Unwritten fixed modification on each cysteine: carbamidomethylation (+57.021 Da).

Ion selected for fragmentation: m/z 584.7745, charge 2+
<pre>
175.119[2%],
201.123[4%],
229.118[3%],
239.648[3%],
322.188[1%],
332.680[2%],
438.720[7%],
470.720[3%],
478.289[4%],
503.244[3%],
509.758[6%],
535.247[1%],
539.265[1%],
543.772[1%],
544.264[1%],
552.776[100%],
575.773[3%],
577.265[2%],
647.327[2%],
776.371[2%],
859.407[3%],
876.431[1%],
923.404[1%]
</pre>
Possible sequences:
* VEM(+15.99)EADRFR - 0.99
Modified residues: oxidation on M3; Elemental formula: C48H77N15O17S; Theoretical neutral mass: 1167.5343 Da; Mass error: +0.2 ppm; Bond coverage: 6 of 8; Neutral mass: 1167.534 Da
Interpreted peaks: y1+ +R = 175.119; y2+ +F = 322.188; y3+ +R = 478.289; y5++ +AD = 332.680; y7++ +M(+15.99)E = 470.720; y8++ +E = 535.247; b2+ +VE = 229.118; y5-NH3+ = 647.327; y6-NH3+ = 776.371; y7-CH4SO+ = 876.431; y7-NH3+ = 923.404; y7-CH4SO++ = 438.720; y8-CH4SO++ = 503.244; a2+ = 201.123; prec-CH4SO++ = 552.776; prec-H2O++ = 575.773

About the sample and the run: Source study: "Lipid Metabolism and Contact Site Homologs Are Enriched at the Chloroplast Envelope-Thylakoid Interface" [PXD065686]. The sample analysed here came from Lathyrus oleraceus. Experimental condition: material: chloroplast membrane fraction; extract: sucrose gradient membrane fraction, in-gel tryptic digest. Enzyme: trypsin. Mass spectrometer used: Orbitrap Eclipse.